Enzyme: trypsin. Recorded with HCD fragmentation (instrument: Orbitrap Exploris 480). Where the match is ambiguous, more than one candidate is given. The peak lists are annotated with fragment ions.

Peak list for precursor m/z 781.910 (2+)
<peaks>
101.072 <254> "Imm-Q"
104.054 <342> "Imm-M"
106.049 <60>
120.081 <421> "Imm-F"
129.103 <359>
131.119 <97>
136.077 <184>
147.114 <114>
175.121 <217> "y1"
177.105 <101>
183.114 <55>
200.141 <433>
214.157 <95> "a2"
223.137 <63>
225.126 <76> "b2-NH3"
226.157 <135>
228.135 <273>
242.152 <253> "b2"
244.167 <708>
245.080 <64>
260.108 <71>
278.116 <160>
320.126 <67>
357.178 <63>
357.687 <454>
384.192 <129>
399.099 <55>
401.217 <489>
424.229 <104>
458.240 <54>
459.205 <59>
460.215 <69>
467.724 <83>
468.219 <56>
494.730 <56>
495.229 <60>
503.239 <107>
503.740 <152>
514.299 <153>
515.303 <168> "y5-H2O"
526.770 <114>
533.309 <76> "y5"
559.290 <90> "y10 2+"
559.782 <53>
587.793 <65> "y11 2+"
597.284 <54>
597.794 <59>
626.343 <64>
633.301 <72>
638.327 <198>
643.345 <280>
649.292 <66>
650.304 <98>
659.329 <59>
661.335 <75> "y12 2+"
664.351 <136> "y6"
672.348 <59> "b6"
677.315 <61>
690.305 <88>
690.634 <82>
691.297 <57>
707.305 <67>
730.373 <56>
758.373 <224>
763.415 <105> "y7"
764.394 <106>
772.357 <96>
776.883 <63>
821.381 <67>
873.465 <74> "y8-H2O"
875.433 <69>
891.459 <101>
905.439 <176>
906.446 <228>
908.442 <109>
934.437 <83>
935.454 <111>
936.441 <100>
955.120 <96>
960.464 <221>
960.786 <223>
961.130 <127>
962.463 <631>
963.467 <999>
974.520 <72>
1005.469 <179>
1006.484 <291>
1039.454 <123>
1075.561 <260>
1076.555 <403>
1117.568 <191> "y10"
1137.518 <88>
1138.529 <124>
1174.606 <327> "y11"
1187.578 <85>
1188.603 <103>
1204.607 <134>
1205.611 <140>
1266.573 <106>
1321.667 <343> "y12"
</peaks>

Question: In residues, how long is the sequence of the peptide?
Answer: Length: 14 residues.

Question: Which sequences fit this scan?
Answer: LQFGPEQVMSTVAR
Conf.: 99%
Other contenders: nothing close
Probable co-eluting peptide: NLEKDGYNAMQIGFDEIPER, charge 3, m/z 780.38; its peaks: b2 228.135, b3 357.178, y3 401.217, y4 514.299, y5 643.345, y6 758.373, y7 905.439, b8 934.437, y8 962.463, b9 1005.469